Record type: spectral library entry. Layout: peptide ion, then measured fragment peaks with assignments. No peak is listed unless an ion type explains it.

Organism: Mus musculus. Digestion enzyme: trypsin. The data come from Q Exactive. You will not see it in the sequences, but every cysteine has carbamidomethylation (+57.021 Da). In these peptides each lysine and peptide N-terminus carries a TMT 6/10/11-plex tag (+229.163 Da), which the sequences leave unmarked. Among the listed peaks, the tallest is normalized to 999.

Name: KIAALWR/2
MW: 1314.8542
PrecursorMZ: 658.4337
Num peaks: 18
158.093 73 y1-NH3
159.092 140 imm. W
175.119 390 y1
230.170 999 cleaved tag
344.172 57 y2-NH3
421.797 164 b4^2
478.339 207 b5^2
545.317 62 y4
571.375 100 b6^2
587.430 107 b1
616.360 75 y5
649.426 73 precursor-H2O^2
649.923 411 precursor-NH3^2
700.516 50 b2
729.444 95 y6
771.553 71 b3
842.591 128 b4
955.673 147 b5
Assignment confidence: 0.99